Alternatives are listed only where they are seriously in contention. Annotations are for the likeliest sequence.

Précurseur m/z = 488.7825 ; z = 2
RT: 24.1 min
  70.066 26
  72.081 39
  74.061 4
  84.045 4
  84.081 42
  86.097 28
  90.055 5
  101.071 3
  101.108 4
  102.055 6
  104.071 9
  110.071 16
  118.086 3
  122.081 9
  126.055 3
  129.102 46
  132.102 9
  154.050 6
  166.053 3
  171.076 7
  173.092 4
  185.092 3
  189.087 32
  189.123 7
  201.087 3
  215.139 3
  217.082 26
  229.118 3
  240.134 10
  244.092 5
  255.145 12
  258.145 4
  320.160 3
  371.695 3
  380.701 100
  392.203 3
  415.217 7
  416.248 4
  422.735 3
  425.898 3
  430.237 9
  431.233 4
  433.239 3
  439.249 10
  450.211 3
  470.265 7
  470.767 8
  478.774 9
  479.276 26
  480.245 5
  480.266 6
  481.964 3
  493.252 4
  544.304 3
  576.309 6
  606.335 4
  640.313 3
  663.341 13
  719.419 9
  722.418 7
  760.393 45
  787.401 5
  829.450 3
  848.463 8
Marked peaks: 118.086 = y1, 255.145 = y2, 392.203 = y3, 493.252 = y4, 606.335 = y5, 719.419 = y6, 848.463 = y7, 258.145 = b2, 722.418 = b6, 240.134 = b2-H2O, 101.108 = a1, 480.266 = p-NH3++, 72.081 = imm V, 74.061 = imm T, 84.045 = imm E-H2O, 84.081 = imm K-NH3, 86.097 = imm L/I, 102.055 = imm E, 110.071 = imm H
Best hit: KELLTHHV
Confidence in the match: very high, 99%
Modifications: none; Chemical formula: C44H73N13O12; Calculated monoisotopic mass: 975.5502 Da; Precursor mass error: +0.3 ppm; Explained intensity: 30%; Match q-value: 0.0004; Protein: General transcription factor IIH subunit 2 (GTF2H2, Q13888); Protein positions: 229-236; Organism: Homo sapiens; Observed mass: 975.550 Da; Order not shown by the fragments: none

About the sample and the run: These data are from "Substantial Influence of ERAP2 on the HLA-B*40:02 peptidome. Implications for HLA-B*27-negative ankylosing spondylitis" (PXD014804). Species: Homo sapiens. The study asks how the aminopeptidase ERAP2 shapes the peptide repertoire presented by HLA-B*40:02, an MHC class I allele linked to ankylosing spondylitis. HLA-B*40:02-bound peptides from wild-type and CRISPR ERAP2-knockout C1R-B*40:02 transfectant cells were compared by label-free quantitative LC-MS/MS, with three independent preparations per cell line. Experimental condition: strain: HMy2.C1R transfected with HLA-B*40:02; material: B lymphoblastoid cells; extract: HLA class I-bound peptides (W6/32 immunoaffinity, acid elution). Was there a digestion step? No, the peptides were measured without protease treatment. Fragmentation: HCD; instrument: Q Exactive.